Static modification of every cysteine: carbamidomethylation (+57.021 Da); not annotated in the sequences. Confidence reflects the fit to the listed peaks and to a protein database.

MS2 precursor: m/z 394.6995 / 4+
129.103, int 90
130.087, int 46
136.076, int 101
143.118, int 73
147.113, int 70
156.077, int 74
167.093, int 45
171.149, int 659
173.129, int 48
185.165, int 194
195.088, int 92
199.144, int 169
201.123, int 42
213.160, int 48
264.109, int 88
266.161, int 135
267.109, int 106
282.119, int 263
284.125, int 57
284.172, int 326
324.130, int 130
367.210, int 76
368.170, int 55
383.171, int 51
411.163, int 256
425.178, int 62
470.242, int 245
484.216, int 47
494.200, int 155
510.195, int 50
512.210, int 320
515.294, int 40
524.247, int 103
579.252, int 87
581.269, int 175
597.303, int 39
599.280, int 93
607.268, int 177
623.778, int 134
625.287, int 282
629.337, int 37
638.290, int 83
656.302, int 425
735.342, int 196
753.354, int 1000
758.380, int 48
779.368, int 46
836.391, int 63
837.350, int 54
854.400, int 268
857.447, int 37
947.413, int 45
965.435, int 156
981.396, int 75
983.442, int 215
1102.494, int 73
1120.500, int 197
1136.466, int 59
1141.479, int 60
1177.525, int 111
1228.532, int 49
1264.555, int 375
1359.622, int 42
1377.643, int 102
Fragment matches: y1 147.113, y2 284.172, y5 599.280, y6 656.302, y7 753.354, y8 854.400, y9 983.442, y10 1120.500, y11 1177.525, y12 1264.555, y13 1377.643, b2 199.144, y1-18 129.103, y1-17 130.087, y2-18 266.161, y5-18 581.269, y6-18 638.290, y7-18 735.342, y8-18 836.391, y9-18 965.435, y10-18 1102.494, y12-18^2+ 623.778, y13-18 1359.622, a2 171.149, int(GH-28) 167.093, int(LS-28) 173.129, int(VL-28) 185.165, int(GH) 195.088, int(LS) 201.123, int(VL) 213.160, int(SGH-18) 264.109, int(HE) 267.109, int(SGH) 282.119, int(PGE) 284.125, int(GHE) 324.130, int(SGHE) 411.163, int(GHET) 425.178
Best match: VVLSGHETPGEGEHK
Probability correct: 99%
Modified residues: none
Elemental formula: C67H106N20O24
Precursor error: +0.0 ppm
Intensity explained: 73%
Backbone bonds with an ion: 11 of 14
Residues whose order the peaks leave open: E11-E13

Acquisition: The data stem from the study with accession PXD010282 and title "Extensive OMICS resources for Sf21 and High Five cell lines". Species listed for the study: Spodoptera frugiperda and Trichoplusia ni. Sample details: strain: High Five; material: cells; extract: tryptic peptides, high pH reversed-phase prefractionated; method: MaxQuant Andromeda peak list, HCD FTMS. Proteolysis was carried out with trypsin. Peaks come from MaxQuant's processed lists, in which most multiply charged fragments are given as 1+.